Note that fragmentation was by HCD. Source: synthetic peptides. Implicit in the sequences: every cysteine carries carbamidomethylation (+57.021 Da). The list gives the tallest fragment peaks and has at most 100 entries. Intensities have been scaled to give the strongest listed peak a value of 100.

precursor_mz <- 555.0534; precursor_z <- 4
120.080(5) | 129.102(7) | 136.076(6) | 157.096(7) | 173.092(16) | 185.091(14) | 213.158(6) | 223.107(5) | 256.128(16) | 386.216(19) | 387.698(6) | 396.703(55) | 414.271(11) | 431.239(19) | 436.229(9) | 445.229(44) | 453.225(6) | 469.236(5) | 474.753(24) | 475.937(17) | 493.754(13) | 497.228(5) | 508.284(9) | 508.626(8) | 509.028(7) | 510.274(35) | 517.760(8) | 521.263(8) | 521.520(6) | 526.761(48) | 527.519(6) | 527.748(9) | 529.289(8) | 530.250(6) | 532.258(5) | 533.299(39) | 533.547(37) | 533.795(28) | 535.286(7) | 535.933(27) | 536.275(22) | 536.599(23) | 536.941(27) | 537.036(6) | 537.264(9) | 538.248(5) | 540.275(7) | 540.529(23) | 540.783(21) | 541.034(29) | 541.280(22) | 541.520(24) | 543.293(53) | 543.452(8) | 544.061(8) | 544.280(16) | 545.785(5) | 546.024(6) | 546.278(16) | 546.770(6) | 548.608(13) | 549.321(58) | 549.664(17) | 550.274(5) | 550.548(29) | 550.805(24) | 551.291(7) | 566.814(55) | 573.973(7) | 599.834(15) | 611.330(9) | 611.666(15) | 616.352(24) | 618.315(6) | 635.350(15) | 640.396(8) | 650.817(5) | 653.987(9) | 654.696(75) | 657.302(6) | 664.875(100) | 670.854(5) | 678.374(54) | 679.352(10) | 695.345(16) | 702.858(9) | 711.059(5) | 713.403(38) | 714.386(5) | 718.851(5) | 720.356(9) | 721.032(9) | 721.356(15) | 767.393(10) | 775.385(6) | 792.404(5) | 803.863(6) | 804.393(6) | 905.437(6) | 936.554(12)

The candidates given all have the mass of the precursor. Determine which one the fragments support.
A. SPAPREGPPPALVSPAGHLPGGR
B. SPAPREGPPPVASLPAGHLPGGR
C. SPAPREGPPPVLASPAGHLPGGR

Best fit: C

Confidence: confident, 99%
Fragment annotation: 386.216 (y4), 431.239 (y9^2+), 474.753 (y10^2+), 510.274 (y11^2+), 566.814 (y12^2+), 616.352 (y13^2+), 664.875 (y14^2+), 713.403 (y15^2+), 475.937 (y15^3+), 508.284 (y16^3+), 654.696 (y20^3+), 678.374 (y21^3+), 509.028 (y21^4+), 185.091 (b2), 256.128 (b3), 695.345 (b7), 792.404 (b8), 396.703 (b8^2+), 445.229 (b9^2+), 493.754 (b10^2+), 543.293 (b11^2+), 599.834 (b12^2+), 635.350 (b13^2+), 611.330 (b19^3+), 775.385 (b8-NH3), 387.698 (b8-H2O^2+), 436.229 (b9-H2O^2+), 157.096 (a2), 550.548 (parent-H2O^4+), 550.805 (parent-NH3^4+), 213.158 (int(VL)), 551.291 (int(PAPRE)), 611.666 (b19^3+ 13C)